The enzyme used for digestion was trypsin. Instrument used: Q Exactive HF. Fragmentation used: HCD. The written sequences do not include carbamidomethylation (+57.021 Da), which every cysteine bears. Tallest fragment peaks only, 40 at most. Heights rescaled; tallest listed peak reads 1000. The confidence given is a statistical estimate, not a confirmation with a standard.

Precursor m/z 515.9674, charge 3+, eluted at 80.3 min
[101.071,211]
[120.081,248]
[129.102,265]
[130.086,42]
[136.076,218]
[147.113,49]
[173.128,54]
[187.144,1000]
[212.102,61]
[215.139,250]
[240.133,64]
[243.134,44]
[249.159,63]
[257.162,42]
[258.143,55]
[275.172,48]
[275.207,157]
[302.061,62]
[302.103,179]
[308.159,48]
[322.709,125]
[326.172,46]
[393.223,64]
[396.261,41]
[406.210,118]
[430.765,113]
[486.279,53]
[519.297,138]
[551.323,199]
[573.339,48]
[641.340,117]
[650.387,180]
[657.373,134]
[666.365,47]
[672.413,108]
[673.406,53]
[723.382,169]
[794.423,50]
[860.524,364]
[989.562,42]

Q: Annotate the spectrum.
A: y1 147.113 | y2 275.207 | y4 551.323 | y5 650.387 | y7 860.524 | y7++ 430.765 | y8 989.562 | b2 215.139 | y1-H2O 129.102 | y1-NH3 130.086 | y8-H2O++ 486.279 | y11-H2O++ 657.373 | b3-NH3 326.172 | a2 187.144 | int EK-H2O 240.133 | int IE 243.134 | int EK 258.143 | imm(Q) 101.071 | imm(F) 120.081

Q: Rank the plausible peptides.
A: TLQTIEPLVFEKK
Posterior probability: 99%

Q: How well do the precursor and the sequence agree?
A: Expected m/z 515.9677; deviation -0.7 ppm.